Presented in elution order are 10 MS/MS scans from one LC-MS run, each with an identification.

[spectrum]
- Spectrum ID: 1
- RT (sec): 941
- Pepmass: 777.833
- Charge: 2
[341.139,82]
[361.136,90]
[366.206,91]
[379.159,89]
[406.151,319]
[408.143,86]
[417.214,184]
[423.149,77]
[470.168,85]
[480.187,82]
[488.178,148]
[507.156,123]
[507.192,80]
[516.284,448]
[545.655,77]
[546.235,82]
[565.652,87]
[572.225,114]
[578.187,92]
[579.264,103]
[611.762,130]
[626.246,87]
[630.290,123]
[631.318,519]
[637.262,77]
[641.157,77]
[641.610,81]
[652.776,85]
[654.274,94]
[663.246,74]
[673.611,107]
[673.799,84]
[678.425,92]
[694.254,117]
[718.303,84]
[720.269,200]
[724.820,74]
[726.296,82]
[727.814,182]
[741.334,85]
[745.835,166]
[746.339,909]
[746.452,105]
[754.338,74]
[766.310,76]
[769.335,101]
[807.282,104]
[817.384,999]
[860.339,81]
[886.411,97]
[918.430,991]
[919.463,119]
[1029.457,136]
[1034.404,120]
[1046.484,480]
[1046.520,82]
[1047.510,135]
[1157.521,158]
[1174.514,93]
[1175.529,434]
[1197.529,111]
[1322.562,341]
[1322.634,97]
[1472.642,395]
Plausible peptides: {"TMM[+15.9949]EQTADDVQNR": "95%"}
Molecular formula: C59H99N19O26S2
Monoisotopic mass: 1553.6450 Da
Bonds covered: 9 of 12
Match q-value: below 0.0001
Observed mass: 1553.651 Da
Marked peaks: y3 at 417.21, y4 at 516.28, y10-18(2+) at 579.26, y5 at 631.32, y11-18(2+) at 652.78, y12-18(2+) at 718.30, b6-18 at 720.27, precursor-64(2+) at 745.84, y6 at 746.34, y7 at 817.38, b8-64 at 860.34, y8 at 918.43, y9-17 at 1029.46, y9 at 1046.48, y10-18 at 1157.52, y10 at 1175.53, y11 at 1322.56

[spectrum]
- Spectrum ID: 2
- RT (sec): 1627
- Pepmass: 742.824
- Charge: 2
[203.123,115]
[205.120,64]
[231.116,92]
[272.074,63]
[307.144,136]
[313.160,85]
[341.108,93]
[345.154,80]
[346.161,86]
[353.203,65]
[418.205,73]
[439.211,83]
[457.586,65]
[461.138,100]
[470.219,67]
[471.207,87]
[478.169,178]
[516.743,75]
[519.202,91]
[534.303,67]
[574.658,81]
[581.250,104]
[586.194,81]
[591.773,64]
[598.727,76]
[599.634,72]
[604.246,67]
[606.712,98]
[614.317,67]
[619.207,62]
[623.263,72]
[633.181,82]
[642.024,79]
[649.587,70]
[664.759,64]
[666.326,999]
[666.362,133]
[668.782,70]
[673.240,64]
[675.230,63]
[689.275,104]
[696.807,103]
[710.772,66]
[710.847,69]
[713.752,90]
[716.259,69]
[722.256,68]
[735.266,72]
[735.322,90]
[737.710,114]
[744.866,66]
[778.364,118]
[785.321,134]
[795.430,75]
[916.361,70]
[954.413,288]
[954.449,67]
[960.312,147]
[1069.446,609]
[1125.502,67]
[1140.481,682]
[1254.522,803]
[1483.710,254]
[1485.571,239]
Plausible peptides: {"MVNADC[+57.0215]QPVYC[+57.0215]K": "99%"}
Molecular formula: C61H97N17O20S3
Monoisotopic mass: 1483.6258 Da
Bonds covered: 7 of 11
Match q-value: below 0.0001
Observed mass: 1483.633 Da
Marked peaks: a2 at 203.12, b2 at 231.12, y2 at 307.14, b3 at 345.15, y5 at 666.33, y11-17(2+) at 668.78, b6-18 at 673.24, b8 at 916.36, y7 at 954.41, y8 at 1069.45, y9 at 1140.48, y10 at 1254.52

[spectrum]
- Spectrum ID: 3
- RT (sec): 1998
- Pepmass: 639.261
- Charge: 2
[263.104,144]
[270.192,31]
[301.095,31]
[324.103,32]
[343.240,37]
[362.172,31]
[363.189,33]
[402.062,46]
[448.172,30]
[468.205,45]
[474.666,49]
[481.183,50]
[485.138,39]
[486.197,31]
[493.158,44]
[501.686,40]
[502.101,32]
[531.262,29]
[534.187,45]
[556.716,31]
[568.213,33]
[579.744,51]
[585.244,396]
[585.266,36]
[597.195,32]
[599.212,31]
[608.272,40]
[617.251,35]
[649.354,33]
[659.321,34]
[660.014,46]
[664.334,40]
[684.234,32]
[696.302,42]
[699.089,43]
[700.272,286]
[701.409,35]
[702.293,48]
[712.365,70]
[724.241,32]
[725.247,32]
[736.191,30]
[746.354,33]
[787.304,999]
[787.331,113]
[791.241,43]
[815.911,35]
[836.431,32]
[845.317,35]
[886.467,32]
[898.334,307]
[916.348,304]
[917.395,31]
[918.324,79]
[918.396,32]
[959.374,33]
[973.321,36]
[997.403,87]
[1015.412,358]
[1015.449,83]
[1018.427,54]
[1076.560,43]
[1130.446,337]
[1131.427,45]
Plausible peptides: {"FDVESDSYC[+57.0215]R": "99%"}
Molecular formula: C53H76N14O21S
Monoisotopic mass: 1276.5030 Da
Bonds covered: 6 of 9
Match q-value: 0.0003
Observed mass: 1276.507 Da
Marked peaks: b2 at 263.10, int YC[+57.0215] at 324.10, b3 at 362.17, y3-17 at 481.18, y9-18(2+) at 556.72, y4-17 at 568.21, y4 at 585.24, y5 at 700.27, y6 at 787.30, y7-18 at 898.33, y7 at 916.35, y8-18 at 997.40, y8 at 1015.41, y9 at 1130.45

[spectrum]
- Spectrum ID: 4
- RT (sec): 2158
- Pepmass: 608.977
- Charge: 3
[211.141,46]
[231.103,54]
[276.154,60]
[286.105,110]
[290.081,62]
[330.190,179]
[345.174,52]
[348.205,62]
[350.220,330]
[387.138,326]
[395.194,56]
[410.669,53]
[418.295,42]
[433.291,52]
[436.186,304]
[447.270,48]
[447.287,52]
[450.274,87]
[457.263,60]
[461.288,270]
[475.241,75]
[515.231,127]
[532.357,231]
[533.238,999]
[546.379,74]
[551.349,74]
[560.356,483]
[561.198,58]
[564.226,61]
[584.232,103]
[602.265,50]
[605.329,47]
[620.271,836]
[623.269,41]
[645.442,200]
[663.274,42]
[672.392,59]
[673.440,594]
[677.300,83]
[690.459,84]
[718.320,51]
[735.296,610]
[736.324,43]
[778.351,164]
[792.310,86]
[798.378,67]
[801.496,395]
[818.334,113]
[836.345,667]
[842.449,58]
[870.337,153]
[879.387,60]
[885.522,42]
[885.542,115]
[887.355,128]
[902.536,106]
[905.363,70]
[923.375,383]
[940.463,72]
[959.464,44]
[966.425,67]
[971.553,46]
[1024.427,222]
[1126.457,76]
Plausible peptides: {"VIHPLLQTSTDSPC[+57.0215]EK": "99%"}
Molecular formula: C78H129N21O27S
Monoisotopic mass: 1823.9087 Da
Bonds covered: 12 of 15
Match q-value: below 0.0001
Observed mass: 1823.909 Da
Marked peaks: y2 at 276.15, int C[+57.0215]E at 290.08, int IHP at 348.21, b3 at 350.22, y3 at 436.19, b4 at 447.27, int IHPL at 461.29, y4-18 at 515.23, a5 at 532.36, y4 at 533.24, b5 at 560.36, y5-18 at 602.27, y5 at 620.27, a6 at 645.44, b6 at 673.44, y6 at 735.30, y14-17(2+) at 798.38, b7 at 801.50, y7-18 at 818.33, y7 at 836.35, b8-17 at 885.52, b8 at 902.54, y8-18 at 905.36, y8 at 923.38, y9 at 1024.43

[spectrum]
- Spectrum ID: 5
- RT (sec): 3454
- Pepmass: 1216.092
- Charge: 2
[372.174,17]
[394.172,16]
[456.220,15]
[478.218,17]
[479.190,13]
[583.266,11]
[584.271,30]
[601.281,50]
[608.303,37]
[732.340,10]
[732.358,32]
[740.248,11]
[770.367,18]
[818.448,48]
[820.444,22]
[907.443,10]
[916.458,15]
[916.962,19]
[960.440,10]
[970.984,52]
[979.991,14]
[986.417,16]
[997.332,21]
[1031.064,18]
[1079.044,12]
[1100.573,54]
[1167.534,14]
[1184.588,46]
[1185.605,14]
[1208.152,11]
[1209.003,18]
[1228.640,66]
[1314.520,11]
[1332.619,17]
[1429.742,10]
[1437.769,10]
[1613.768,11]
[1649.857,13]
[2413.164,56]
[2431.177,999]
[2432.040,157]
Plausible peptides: {"EELTQPASM[+15.9949]TVQPGQPLTISC[+57.0215]K": "90%"}
Molecular formula: C102H171N27O37S2
Monoisotopic mass: 2430.1771 Da
Bonds covered: 8 of 21
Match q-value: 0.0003
Observed mass: 2430.169 Da
Marked peaks: b3 at 372.17, y3 at 394.17, b5-18 at 583.27, b5 at 601.28, y5 at 608.30, y7 at 818.45, y17-17(2+) at 907.44, y18-18(2+) at 970.98, y18(2+) at 979.99, b9-17 at 986.42, y10 at 1100.57, y11 at 1228.64, b15 at 1613.77, precursor at 2431.18

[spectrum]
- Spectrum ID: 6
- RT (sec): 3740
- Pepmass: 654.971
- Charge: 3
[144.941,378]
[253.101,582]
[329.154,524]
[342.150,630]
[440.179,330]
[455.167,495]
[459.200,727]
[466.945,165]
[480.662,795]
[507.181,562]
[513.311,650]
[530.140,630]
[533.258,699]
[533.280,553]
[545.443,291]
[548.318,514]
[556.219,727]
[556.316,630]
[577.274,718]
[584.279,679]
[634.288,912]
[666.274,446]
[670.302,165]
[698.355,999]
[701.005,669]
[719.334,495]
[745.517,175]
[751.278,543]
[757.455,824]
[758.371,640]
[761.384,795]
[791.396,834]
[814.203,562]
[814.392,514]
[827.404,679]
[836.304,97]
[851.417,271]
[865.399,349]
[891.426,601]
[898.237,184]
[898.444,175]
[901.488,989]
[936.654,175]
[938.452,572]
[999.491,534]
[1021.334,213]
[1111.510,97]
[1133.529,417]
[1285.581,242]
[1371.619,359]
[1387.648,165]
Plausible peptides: {"YGAVWTGDNTAEWDHLK": "90%"}
Molecular formula: C89H123N23O28
Monoisotopic mass: 1961.8908 Da
Bonds covered: 6 of 16
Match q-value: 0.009
Observed mass: 1961.891 Da
Marked peaks: b5 at 577.27, y11-18(2+) at 634.29, y5 at 698.36, y6 at 827.40, y16-18(2+) at 891.43, y7 at 898.44, y8 at 999.49, y11 at 1285.58

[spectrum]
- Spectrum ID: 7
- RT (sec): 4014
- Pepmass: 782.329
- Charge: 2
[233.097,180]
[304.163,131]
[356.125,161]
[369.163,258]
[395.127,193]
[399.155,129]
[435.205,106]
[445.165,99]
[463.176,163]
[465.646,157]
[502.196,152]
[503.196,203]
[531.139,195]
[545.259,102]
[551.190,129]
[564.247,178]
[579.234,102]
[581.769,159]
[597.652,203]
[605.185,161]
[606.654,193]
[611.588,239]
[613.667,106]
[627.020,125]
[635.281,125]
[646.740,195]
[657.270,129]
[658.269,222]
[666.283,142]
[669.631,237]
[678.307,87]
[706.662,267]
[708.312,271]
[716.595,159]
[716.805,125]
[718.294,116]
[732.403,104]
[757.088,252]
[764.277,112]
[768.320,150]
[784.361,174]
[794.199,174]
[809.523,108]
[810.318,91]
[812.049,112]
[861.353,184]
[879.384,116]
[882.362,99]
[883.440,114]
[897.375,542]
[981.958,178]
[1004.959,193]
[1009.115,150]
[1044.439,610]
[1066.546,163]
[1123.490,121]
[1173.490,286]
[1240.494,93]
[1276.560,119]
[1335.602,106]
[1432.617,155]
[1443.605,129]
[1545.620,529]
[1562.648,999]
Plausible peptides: {"MTGTEFDFAEMER": "99%"}
Molecular formula: C66H98N16O24S2
Monoisotopic mass: 1562.6381 Da
Bonds covered: 9 of 12
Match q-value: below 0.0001
Observed mass: 1562.643 Da
Marked peaks: b2 at 233.10, y2 at 304.16, y3 at 435.21, b5-18 at 502.20, y4 at 564.25, y5 at 635.28, y11-18(2+) at 657.27, y11(2+) at 666.28, y12(2+) at 716.81, b7-18 at 764.28, y7-18 at 879.38, y7 at 897.38, y8 at 1044.44, y9 at 1173.49, y12 at 1432.62

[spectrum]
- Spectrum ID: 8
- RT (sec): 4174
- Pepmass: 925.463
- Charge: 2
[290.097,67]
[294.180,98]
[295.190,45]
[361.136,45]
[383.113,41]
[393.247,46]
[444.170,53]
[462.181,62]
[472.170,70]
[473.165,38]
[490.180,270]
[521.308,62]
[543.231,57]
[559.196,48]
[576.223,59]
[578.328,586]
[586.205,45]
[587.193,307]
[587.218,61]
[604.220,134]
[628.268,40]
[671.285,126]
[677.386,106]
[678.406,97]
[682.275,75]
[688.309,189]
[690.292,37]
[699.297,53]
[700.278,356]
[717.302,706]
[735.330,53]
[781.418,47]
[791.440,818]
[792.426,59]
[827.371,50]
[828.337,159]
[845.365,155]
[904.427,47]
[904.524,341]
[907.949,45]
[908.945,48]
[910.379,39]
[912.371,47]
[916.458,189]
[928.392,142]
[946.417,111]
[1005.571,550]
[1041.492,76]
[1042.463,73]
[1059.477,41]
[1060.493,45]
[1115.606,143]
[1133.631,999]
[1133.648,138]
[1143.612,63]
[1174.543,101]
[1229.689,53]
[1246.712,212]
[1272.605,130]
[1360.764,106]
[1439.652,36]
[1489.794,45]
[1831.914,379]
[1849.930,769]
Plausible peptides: {"SSDAENIQTINVGQVFK": "99%"}
Molecular formula: C79H128N22O29
Monoisotopic mass: 1848.9218 Da
Bonds covered: 12 of 16
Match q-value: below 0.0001
Observed mass: 1848.911 Da
Marked peaks: b3 at 290.10, y2 at 294.18, b4 at 361.14, y3 at 393.25, a5 at 462.18, b5-18 at 472.17, b5 at 490.18, y4 at 521.31, a6 at 576.22, y5 at 578.33, b6-18 at 586.21, b6-17 at 587.19, b6 at 604.22, b7-18 at 699.30, b7-17 at 700.28, b7 at 717.30, y7 at 791.44, b8-17 at 828.34, b8 at 845.37, y8 at 904.52, precursor-18(2+) at 916.46, b9-18 at 928.39, b9 at 946.42, y9 at 1005.57, b10-18 at 1041.49, b10-17 at 1042.46, y10-18 at 1115.61, y10 at 1133.63, y11-17 at 1229.69, y11 at 1246.71, b12 at 1272.61, y12 at 1360.76, y13 at 1489.79, precursor at 1849.93

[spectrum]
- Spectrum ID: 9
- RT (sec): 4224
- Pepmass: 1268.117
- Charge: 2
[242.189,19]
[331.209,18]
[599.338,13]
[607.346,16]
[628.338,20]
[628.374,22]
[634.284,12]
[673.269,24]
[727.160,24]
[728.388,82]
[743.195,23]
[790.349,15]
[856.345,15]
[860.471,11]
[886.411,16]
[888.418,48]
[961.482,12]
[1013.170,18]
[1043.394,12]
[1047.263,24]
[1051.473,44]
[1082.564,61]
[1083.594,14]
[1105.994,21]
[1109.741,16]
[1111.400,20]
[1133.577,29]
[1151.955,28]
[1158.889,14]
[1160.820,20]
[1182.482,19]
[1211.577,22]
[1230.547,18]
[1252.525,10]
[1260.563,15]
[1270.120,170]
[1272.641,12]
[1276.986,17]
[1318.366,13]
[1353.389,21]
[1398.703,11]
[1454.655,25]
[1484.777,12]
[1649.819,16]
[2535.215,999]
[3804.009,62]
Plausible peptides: {"IGVVTEEC[+57.0215]YPFSAPQQTPAEVGR": "90%"}
Molecular formula: C111H171N29O37S
Monoisotopic mass: 2534.2111 Da
Bonds covered: 8 of 22
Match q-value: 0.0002
Observed mass: 2534.219 Da
Marked peaks: a3 at 242.19, y3 at 331.21, b6 at 599.34, y6 at 628.34, b7 at 728.39, b8 at 888.42, b9 at 1051.47, y10 at 1082.56, y22(2+) at 1211.58, y14 at 1484.78, precursor at 2535.22

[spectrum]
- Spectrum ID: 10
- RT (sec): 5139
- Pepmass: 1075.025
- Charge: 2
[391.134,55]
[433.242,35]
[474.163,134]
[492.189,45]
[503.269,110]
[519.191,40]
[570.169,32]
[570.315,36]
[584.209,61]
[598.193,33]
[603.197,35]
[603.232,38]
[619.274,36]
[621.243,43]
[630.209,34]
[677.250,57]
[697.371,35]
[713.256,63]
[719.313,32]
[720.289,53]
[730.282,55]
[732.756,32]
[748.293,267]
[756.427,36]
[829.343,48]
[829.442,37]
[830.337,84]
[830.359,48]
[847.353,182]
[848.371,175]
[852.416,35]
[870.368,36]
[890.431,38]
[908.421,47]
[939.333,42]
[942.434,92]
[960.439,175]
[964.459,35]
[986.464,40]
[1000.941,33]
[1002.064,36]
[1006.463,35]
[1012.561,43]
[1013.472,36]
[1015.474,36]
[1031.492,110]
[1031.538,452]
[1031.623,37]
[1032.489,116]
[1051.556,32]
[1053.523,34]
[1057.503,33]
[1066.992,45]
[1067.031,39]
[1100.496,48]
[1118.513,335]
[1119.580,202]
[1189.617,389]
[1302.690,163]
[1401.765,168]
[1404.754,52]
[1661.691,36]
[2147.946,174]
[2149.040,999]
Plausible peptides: {"TC[+57.0215]ETQGAVLASPGNLFAAWR": "90%"}
Molecular formula: C94H145N27O29S
Monoisotopic mass: 2148.0422 Da
Bonds covered: 9 of 19
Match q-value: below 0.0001
Observed mass: 2148.035 Da
Marked peaks: b3 at 391.13, b4-18 at 474.16, y4 at 503.27, b5-17 at 603.20, b6 at 677.25, b7-18 at 730.28, b7 at 748.29, b8-18 at 829.34, y16(2+) at 829.44, b8-17 at 830.34, b8 at 847.35, b9-18 at 942.43, b9 at 960.44, b10-18 at 1013.47, b10 at 1031.49, y9 at 1031.54, b10 M+1 at 1032.49, b11-18 at 1100.50, b11 at 1118.51, y11 at 1189.62, y12 at 1302.69, y13 at 1401.77, precursor at 2149.04

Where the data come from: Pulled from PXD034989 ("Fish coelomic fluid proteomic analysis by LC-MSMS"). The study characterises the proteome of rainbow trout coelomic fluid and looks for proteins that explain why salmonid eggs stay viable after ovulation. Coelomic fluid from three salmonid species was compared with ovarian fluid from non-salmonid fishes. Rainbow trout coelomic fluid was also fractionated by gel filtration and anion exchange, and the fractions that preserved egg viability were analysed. Digestion was done with trypsin. MS/MS acquired on timsTOF Pro.